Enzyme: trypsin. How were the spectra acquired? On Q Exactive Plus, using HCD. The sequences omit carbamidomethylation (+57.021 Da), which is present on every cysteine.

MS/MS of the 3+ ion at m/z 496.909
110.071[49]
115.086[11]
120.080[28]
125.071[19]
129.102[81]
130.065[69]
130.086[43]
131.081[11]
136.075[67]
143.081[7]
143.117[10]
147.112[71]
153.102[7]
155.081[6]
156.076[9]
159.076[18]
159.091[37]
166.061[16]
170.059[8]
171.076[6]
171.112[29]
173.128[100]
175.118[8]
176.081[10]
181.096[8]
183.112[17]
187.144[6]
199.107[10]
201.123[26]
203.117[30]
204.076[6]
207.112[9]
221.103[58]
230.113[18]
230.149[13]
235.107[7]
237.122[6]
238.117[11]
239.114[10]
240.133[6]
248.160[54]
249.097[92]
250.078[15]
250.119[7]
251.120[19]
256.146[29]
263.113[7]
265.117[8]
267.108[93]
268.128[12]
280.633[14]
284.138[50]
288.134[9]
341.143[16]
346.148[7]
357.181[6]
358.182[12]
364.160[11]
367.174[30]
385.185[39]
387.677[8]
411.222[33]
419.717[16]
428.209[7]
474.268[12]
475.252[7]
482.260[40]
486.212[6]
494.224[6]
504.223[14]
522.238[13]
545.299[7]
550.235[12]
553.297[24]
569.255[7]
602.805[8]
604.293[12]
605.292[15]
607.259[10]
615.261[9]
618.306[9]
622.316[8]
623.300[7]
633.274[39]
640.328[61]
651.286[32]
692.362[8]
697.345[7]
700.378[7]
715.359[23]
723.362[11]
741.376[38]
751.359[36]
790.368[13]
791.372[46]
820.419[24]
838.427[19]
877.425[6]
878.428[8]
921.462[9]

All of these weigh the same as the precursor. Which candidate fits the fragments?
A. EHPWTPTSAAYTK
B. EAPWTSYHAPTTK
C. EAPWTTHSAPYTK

A - EHPWTPTSAAYTK.

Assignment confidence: 0.99
Labelled peaks: 110.071 immonium H | 115.086 int. AA-CO | 129.102 y1-H2O | 130.086 y1-NH3 | 131.081 int. SA-CO | 136.075 immonium Y | 143.081 int. AA | 147.112 y1 | 159.076 int. SA | 159.091 immonium W | 171.112 int. TP-CO | 181.096 int. TP-H2O | 199.107 int. TP | 207.112 int. AY-CO | 230.113 int. SAA | 230.149 y2-H2O | 235.107 int. AY | 237.122 int. YT-CO | 239.114 a2 | 248.160 y2 | 249.097 b2-H2O | 265.117 int. YT | 267.108 b2 | 284.138 int. PW | 288.134 int. WT | 346.148 b3-H2O | 364.160 b3 | 367.174 int. PWT-H2O | 385.185 int. PWT | 411.222 y3 | 419.717 y8++ | 428.209 int. PTSAA | 482.260 y4 | 550.235 b4 | 553.297 y5 | 602.805 y11-H2O++ | 622.316 y6-H2O | 623.300 y6-NH3 | 633.274 b5-H2O | 640.328 y6 | 651.286 b5 | 723.362 y7-H2O | 741.376 y7 | 820.419 y8-H2O | 838.427 y8 | 921.462 y9-H2O